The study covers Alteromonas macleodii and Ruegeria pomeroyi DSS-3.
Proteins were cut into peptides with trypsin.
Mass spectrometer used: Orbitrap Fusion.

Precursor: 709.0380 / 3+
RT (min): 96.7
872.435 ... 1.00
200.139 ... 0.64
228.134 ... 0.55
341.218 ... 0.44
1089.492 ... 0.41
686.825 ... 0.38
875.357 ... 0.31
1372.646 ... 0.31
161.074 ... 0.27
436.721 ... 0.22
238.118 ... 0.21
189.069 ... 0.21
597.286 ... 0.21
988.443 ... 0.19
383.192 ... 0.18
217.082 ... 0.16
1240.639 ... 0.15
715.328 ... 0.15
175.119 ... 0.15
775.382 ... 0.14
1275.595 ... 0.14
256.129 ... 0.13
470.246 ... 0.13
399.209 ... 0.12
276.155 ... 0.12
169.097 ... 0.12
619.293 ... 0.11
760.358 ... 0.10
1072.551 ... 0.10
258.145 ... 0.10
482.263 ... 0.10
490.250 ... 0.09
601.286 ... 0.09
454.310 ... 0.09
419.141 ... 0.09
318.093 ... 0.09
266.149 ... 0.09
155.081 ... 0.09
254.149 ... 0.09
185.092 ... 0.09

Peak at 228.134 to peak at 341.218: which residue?
Here the gap is 113.084, a match for leucine or isoleucine (L/I) with its residue mass of 113.084.

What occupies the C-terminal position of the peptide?
K = lysine.

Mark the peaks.
  276.155 y2
  490.250 y4
  619.293 y5
  775.382 y7
  872.435 y8
  436.721 y8++
  1072.551 y10
  1240.639 y12
  228.134 b2
  341.218 b3
  258.145 y2-H2O
  601.286 y5-H2O
  200.139 a2
  155.081 int(PG)
  169.097 int(PA)
  217.082 int(SE)
  238.118 int(PAS-H2O)
  254.149 int(PGV)
  256.129 int(PAS)
  383.192 int(PGVE)
  482.263 int(PGVEV)
  597.286 int(PGVEVD)

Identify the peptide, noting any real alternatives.
NIIIASGSEPASLPGVEVDEK [0.99]
Likely interfering peptide: GMTDSDFPSVTLC(+57.02)NMASHR/3 at m/z 709.31, with y1 175.119, b2 189.069, y3 399.209, y4 470.246, y6 715.328, y7 875.357, y8 988.443, y9 1089.492, y11 1275.595, y12 1372.646